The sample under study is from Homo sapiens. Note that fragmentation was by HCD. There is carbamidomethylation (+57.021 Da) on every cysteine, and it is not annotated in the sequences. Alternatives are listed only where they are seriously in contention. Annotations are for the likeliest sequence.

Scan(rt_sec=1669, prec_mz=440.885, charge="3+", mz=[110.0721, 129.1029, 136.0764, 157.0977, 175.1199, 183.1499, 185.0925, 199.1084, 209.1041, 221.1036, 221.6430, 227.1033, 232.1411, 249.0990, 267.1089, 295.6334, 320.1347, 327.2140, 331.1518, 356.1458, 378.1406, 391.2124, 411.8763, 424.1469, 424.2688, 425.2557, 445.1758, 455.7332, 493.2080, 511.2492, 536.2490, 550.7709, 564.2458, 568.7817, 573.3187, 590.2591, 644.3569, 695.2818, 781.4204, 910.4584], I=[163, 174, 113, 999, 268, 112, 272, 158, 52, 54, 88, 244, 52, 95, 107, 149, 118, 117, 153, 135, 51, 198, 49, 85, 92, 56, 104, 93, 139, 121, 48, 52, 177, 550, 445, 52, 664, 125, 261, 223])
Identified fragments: 110.0721 = H immonium | 157.0977 = a(2) | 175.1199 = y(1) | 185.0925 = b(2) | 199.1084 = int(PE-28) | 209.1041 = int(HA) | 221.6430 = y(4)^2+ | 227.1033 = int(PE) | 232.1411 = y(2) | 249.0990 = int(EH-18) | 267.1089 = int(EH) | 327.2140 = y(3)-18 | 356.1458 = int(PEE) | 391.2124 = y(7)^2+ | 411.8763 = y(11)^3+ | 424.2688 = y(4)-18 | 425.2557 = y(4)-17 | 455.7332 = y(8)^2+ | 493.2080 = int(PEEH) | 511.2492 = y(9)-18^2+ | 536.2490 = b(10)-18^2+ | 564.2458 = int(PEEHA) | 568.7817 = y(10)^2+ | 573.3187 = y(5) | 590.2591 = int(PPEEH) | 644.3569 = y(6) | 695.2818 = int(PEEHAM) | 781.4204 = y(7) | 910.4584 = y(8)
Suggested sequence: SPPEEHAMPIGR
Conf.: 99%
Mods: none
Calculated monoisotopic mass: 1319.6292 Da
Explained intensity: 84%
Cleavages seen: 9 of 11
Organism: Homo sapiens
Neutral mass: 1319.633 Da
Order taken from the database: P3-E4, P9-I10